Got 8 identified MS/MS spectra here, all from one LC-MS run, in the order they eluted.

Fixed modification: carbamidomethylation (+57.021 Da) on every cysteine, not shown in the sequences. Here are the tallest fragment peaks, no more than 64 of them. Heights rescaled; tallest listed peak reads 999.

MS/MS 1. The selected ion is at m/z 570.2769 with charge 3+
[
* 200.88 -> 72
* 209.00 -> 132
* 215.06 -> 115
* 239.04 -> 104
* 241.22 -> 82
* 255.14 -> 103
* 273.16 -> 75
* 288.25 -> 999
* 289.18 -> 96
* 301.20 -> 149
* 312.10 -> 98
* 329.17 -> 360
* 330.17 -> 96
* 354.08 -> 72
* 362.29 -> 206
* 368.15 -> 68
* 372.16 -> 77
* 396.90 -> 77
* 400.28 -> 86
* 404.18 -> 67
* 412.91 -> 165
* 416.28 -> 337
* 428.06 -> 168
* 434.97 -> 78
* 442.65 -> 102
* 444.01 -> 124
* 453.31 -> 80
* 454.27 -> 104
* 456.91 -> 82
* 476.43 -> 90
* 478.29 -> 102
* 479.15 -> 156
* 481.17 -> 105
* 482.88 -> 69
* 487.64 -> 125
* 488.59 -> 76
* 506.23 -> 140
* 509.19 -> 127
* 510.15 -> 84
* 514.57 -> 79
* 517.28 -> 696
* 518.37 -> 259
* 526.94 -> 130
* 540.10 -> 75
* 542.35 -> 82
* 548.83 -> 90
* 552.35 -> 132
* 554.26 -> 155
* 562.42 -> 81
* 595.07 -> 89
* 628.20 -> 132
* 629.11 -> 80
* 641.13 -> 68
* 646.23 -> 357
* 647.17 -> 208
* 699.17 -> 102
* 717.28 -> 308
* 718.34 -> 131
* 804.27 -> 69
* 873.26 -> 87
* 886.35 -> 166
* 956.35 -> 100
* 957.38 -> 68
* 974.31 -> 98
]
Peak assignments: 215.06 b2 | 288.25 a3 | 312.10 y3-NH3 | 329.17 y3 | 416.28 y4 | 453.31 y9^2+ or b4 | 487.64 b9-H2O^2+ or y10-H2O^2+ | 517.28 y5 | 518.37 y5 isotope | 554.26 b5 | 646.23 y6 | 717.28 y7 or b6
Candidate: TITHTYSSTAETSPGR (almost certain, 99%)
Taxon: Bacillus subtilis | Order taken from the database: T1-I2, T3-T5, Y6-A10, P14-R16

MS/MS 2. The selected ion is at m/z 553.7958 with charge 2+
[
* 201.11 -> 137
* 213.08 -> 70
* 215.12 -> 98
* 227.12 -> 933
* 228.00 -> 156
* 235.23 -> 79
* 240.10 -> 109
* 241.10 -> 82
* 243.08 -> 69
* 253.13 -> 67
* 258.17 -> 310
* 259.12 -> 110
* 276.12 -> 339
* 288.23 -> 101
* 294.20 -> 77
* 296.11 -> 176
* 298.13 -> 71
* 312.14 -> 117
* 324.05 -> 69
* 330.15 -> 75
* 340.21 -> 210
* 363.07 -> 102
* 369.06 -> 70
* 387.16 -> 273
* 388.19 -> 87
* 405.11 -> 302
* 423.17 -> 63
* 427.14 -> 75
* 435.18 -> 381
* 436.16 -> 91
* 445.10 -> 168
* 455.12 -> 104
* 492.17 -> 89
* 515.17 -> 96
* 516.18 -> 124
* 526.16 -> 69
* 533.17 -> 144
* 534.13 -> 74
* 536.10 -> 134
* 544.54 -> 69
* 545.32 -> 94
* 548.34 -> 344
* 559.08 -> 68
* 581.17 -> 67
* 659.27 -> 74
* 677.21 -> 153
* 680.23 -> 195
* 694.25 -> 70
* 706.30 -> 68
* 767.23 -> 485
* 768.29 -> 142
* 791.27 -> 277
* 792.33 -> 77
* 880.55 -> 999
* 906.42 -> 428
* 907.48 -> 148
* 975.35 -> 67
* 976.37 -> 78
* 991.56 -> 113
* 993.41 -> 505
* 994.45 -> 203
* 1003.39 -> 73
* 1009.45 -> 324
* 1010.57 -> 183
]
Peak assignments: 201.11 b2 | 288.23 y2 | 298.13 b3-H2O | 435.18 y3 | 436.16 y3 isotope | 548.34 y4 | 559.08 b5 | 659.27 y5-H2O | 677.21 y5 | 791.27 y6 | 792.33 y6 isotope | 906.42 y7 | 907.48 y7 isotope | 975.35 y8-H2O | 976.37 y8-NH3 | 993.41 y8 | 994.45 y8 isotope
Candidate: LSDNEIFIR (almost certain, 99%)
Taxon: Bacillus subtilis | Order taken from the database: I8-R9

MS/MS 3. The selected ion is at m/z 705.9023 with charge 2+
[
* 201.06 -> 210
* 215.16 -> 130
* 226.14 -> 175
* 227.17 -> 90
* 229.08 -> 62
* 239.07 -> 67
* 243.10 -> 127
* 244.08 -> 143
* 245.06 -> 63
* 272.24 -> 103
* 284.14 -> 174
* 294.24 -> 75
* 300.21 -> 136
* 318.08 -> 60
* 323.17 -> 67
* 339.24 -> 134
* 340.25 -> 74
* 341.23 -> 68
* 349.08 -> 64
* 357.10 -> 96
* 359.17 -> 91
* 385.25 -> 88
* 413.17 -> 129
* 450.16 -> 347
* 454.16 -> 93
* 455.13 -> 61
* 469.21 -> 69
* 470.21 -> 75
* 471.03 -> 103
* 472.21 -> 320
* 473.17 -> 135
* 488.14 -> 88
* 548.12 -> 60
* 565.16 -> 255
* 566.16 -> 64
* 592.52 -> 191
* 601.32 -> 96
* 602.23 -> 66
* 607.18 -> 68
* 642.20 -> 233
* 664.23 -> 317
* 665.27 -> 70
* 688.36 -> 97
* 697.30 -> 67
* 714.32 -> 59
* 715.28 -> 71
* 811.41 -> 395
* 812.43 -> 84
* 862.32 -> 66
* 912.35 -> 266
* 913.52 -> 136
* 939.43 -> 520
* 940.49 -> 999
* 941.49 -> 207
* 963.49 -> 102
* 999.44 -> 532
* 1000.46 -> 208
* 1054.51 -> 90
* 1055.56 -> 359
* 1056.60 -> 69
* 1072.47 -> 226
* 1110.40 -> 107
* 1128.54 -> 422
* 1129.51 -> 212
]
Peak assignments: 201.06 a2 | 339.24 b3-H2O | 357.10 b3 | 359.17 y3 | 454.16 b4-H2O | 472.21 b4 | 473.17 b4 isotope | 488.14 y4 | 601.32 y5 | 714.32 y6 | 939.43 y8 | 1054.51 y9
Candidate: DLKDPQIIEIAR (almost certain, 99%)
Taxon: Bacillus subtilis | Order taken from the database: D1-K3, P5-Q6, I10-R12

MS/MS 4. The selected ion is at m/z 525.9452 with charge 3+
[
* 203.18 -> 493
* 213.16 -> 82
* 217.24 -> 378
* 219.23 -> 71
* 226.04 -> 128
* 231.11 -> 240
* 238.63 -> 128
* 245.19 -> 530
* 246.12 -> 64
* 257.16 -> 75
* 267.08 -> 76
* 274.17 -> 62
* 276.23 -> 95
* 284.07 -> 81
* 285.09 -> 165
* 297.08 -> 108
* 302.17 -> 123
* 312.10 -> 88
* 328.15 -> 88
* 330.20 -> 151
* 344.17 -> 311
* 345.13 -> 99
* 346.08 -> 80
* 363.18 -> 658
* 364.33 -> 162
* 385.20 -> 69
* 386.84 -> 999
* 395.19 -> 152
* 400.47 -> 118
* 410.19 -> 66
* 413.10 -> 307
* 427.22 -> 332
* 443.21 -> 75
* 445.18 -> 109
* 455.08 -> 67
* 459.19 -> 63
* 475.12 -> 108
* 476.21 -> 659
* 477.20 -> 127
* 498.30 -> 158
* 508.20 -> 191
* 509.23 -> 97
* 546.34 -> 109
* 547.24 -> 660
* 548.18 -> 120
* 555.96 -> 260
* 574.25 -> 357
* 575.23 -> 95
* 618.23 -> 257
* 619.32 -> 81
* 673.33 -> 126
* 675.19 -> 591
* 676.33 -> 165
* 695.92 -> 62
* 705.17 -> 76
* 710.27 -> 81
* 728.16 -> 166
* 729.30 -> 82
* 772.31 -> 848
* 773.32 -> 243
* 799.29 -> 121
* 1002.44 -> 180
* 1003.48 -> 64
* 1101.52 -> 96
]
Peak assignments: 203.18 a2 | 231.11 b2 | 274.17 y5^2+ | 276.23 y2 | 328.15 b3 | 363.18 y3 | 364.33 y3 isotope | 386.84 y8^2+ | 459.19 y4-NH3 | 475.12 b4 | 476.21 y4 | 477.20 y4 isotope | 547.24 y5 | 548.18 y5 isotope | 574.25 b5 | 575.23 b5 isotope | 618.23 y6 | 619.32 y6 isotope | 673.33 y13^2+ | 675.19 b6 or y7 | 772.31 y8 | 773.32 y8 isotope | 1002.44 y10 | 1003.48 y10 isotope | 1101.52 y11
Candidate: VMPFVTEPGAAISTR (almost certain, 99%)
Taxon: Bacillus subtilis | Order taken from the database: V1-M2, T6-E7, P8-G9, T14-R15

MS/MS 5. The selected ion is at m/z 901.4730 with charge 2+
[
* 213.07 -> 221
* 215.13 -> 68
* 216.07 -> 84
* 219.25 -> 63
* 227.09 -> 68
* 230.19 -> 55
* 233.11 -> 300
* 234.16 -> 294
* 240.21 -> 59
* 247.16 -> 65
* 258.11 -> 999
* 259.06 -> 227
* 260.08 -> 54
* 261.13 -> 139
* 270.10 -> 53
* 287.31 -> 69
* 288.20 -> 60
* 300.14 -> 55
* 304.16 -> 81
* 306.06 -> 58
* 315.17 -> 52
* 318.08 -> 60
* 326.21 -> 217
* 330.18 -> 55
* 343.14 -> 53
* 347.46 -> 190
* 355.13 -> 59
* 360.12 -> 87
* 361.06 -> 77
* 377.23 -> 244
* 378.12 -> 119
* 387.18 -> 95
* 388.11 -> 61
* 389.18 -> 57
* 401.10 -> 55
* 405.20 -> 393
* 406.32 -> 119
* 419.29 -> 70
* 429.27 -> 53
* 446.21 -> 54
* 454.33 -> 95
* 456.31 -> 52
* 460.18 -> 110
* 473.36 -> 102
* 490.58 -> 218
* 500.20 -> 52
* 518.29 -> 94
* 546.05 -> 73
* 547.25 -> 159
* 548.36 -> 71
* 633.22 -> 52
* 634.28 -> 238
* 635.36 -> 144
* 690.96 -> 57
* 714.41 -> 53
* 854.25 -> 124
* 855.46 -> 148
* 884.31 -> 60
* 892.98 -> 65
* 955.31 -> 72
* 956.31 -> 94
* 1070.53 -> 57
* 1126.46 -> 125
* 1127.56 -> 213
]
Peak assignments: 216.07 y2-H2O | 230.19 a3 | 240.21 b3-H2O | 258.11 b3 | 330.18 y3-NH3 | 377.23 a4 | 387.18 b4-H2O | 405.20 b4 | 406.32 b4 isotope | 460.18 y4 | 500.20 b5-H2O | 518.29 b5 | 547.25 y5 | 548.36 y5 isotope | 634.28 y6 | 854.25 y8 | 955.31 y9 | 1126.46 y11
Candidate: TGVFIGTGNTGYSSLLSK (almost certain, 99%)
Taxon: Bacillus subtilis | Order taken from the database: T1-V3, G6-T7, G8-N9, G11-Y12, L15-K18

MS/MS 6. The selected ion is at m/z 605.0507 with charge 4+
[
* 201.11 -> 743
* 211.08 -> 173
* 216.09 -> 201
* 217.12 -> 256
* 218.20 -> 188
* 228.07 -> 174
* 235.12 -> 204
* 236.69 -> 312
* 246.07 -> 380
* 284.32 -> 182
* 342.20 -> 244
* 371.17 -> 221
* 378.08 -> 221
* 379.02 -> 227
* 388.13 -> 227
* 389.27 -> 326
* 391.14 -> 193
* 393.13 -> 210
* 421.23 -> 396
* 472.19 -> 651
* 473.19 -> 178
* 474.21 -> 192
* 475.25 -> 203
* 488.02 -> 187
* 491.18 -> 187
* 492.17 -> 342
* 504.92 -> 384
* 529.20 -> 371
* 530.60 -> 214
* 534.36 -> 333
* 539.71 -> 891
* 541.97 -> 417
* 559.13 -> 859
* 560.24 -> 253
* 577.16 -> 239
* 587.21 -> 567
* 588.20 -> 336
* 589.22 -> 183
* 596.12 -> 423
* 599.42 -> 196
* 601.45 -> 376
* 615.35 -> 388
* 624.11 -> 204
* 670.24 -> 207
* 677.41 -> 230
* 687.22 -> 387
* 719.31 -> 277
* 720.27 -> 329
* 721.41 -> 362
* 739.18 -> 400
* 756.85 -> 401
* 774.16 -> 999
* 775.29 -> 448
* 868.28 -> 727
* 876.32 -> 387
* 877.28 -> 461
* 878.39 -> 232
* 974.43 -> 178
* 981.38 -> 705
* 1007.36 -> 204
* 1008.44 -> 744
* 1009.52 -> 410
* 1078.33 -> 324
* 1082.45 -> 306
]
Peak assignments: 201.11 b2 | 228.07 y2-H2O | 236.69 y4^2+ | 246.07 y2 | 472.19 y4 | 473.19 y4 isotope | 559.13 y5 | 560.24 y5 isotope | 615.35 b11^2+ | 670.24 y6-NH3 | 687.22 y6 | 774.16 y7 | 775.29 y7 isotope | 974.43 y9 | 1082.45 b10
Candidate: ISEWHSGVADFITSISQSPEAR (highly likely, 90%)
Taxon: Bacillus subtilis | Order taken from the database: I1-S2, E3-D10, I12-T13, S14-I15, P19-E20, A21-R22

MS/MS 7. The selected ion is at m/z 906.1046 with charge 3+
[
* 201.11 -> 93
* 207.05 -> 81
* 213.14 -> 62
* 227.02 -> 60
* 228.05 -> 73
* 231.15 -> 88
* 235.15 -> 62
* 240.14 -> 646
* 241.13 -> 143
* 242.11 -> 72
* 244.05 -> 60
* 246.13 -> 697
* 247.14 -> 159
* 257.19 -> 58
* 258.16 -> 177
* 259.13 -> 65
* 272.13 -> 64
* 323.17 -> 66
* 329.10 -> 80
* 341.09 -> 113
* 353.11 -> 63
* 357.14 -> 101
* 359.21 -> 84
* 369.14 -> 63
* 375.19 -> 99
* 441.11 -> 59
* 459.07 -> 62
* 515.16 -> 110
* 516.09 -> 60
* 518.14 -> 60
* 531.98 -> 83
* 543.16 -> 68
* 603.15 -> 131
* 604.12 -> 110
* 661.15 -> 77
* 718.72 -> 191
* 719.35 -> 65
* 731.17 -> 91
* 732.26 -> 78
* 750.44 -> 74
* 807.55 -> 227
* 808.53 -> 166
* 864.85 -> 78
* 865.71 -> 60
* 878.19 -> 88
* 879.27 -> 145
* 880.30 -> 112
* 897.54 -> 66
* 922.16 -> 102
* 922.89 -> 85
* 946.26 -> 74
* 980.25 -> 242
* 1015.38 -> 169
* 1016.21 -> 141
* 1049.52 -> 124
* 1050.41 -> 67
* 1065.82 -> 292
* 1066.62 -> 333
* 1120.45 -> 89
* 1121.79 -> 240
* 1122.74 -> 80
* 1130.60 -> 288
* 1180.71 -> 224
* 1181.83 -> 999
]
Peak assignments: 228.05 y2-H2O | 240.14 b3-H2O | 246.13 y2 | 258.16 b3 | 357.14 b4 | 603.15 y5 | 750.44 y12^2+ | 922.16 y15^2+ | 1015.38 y17^2+ | 1065.82 y18^2+ | 1180.71 y20^2+
Candidate: GTVVTETADDDLFTTYRLDLEDAR (highly likely, 90%)
Taxon: Bacillus subtilis | Order taken from the database: G1-V3, T5-E6, A8-D9, D10-L12, F13-D19, L20-D22, A23-R24

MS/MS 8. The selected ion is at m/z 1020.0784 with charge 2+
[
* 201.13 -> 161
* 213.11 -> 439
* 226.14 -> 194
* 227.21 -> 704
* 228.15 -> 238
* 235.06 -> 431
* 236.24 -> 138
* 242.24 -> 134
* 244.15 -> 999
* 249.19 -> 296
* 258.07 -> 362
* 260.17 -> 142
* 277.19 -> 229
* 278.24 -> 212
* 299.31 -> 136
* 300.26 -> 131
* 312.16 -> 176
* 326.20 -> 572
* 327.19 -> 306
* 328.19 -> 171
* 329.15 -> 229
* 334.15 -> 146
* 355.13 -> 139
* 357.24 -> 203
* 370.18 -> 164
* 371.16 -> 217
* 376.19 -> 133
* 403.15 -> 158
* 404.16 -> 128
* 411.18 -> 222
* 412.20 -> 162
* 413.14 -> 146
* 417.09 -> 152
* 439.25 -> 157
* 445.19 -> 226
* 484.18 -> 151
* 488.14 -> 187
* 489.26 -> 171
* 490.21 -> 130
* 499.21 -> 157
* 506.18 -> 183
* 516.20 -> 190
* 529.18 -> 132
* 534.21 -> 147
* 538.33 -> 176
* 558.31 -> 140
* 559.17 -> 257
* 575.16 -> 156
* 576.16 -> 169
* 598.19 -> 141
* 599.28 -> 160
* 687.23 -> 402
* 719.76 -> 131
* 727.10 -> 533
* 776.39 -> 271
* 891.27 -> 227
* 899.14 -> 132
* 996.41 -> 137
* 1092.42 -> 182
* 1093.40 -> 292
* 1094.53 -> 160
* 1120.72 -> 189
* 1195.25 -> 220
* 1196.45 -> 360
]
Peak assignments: 226.14 y2-H2O | 244.15 y2 | 312.16 b3-NH3 | 329.15 b3 | 357.24 y3 | 488.14 y4 | 559.17 b5 | 687.23 b6 | 727.10 b13^2+
Candidate: KAETEKPDLIVLDVMLPK (highly likely, 90%)
Taxon: Bacillus subtilis | Order taken from the database: K1-E3, T4-E5, P7-D13, P17-K18

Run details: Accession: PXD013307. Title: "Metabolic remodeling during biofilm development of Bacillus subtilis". Organism of origin: Bacillus subtilis subsp. subtilis NCIB 3610 = ATCC 6051 = DSM 10. The sample: strain: NCIB 3610; material: pellicle biofilm cells; time: 32 h. Proteolysis was carried out with trypsin. For these spectra the fragmentation method was HCD. Fragment tolerance: 0.5 m/z.